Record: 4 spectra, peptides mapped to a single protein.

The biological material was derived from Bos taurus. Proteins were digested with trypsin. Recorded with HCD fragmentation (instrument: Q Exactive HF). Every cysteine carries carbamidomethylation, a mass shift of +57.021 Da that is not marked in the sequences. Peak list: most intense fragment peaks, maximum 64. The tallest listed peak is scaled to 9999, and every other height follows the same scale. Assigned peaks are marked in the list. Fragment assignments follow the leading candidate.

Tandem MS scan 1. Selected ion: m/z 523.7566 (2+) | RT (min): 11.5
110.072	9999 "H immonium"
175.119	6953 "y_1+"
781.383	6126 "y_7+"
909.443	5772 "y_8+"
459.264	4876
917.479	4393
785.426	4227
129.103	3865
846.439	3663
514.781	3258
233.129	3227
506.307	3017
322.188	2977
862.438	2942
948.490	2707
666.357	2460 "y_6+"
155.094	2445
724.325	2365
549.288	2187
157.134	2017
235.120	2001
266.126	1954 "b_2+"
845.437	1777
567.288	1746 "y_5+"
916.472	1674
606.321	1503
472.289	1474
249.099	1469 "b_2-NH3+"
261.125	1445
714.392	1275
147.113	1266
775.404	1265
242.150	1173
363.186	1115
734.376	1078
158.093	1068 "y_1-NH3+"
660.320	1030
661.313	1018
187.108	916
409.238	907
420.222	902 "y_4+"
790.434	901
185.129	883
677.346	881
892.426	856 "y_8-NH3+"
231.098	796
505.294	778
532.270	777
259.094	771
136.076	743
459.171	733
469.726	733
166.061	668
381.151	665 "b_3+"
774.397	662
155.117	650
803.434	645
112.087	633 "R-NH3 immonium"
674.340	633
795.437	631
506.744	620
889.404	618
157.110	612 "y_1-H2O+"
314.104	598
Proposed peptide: HQDVFSSAR
Reliability: 0.99
Alternatives: none found

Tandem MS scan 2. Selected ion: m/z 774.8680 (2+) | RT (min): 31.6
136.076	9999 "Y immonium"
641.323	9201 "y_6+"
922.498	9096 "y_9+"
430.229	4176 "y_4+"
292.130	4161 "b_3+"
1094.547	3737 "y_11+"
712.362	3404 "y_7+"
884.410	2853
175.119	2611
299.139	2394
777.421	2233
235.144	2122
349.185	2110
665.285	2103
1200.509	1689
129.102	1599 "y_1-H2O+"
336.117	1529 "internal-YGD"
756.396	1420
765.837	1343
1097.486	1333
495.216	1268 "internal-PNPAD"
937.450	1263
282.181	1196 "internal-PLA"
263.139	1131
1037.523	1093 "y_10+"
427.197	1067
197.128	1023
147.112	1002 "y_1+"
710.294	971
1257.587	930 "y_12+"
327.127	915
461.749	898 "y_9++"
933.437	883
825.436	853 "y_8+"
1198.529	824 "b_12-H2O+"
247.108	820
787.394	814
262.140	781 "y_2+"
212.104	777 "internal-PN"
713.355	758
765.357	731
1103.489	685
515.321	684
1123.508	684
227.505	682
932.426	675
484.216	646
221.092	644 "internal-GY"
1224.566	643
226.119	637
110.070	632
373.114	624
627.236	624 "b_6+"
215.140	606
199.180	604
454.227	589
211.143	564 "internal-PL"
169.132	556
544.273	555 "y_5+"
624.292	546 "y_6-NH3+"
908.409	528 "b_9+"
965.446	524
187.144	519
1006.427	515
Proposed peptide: AGYYGDPLAPNPADK
Reliability: 0.99
Alternatives: none found

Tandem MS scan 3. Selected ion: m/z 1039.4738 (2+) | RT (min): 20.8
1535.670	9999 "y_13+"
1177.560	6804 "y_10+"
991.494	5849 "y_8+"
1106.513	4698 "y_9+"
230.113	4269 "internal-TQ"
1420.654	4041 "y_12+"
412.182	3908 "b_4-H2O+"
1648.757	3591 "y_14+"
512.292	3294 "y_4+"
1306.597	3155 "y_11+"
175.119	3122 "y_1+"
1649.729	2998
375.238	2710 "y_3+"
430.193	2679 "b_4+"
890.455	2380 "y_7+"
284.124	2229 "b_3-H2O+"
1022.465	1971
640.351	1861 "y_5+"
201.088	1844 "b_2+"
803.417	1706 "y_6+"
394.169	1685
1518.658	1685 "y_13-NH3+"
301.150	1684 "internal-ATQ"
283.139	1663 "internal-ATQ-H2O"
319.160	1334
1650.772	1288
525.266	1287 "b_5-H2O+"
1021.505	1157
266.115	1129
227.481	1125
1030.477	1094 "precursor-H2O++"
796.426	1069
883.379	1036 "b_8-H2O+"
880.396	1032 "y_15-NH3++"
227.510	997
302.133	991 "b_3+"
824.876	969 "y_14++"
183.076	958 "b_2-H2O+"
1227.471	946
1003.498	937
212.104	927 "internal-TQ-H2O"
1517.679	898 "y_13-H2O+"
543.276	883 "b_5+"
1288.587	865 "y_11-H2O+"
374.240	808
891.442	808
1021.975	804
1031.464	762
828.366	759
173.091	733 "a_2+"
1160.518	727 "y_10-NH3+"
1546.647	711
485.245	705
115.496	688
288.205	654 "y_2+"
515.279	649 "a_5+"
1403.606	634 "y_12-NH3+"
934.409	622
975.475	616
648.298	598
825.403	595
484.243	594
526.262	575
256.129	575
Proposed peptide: EATQIDNEADTSYQHSLR
Reliability: 0.99
Alternatives: none found

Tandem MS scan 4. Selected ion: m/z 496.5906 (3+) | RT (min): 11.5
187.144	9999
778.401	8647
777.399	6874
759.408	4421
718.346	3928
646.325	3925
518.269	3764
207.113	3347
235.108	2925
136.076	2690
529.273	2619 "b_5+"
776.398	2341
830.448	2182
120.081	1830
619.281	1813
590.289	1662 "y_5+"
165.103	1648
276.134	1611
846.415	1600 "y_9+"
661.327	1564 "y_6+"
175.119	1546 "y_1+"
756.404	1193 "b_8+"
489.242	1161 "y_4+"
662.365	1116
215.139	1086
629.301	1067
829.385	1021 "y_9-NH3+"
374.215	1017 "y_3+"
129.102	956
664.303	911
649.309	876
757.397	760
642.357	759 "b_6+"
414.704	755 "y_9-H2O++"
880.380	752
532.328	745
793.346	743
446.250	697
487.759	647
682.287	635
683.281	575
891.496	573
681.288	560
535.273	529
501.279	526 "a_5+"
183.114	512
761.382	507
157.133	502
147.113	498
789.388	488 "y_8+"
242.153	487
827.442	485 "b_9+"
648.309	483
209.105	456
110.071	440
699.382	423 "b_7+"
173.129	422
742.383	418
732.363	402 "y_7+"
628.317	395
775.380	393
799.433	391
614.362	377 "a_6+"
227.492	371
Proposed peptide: RAETALGGAATDAQR
Reliability: 0.99
Alternatives: none found

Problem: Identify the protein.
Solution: Laminin subunit gamma-2 (LAMC2, A0AAA9ST58).

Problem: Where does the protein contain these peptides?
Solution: HQDVFSSAR (236-244), AGYYGDPLAPNPADK (555-569), EATQIDNEADTSYQHSLR (832-849), RAETALGGAATDAQR (990-1004).

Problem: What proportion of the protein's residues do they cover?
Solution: Together they cover 57 out of 1191 residues (5%).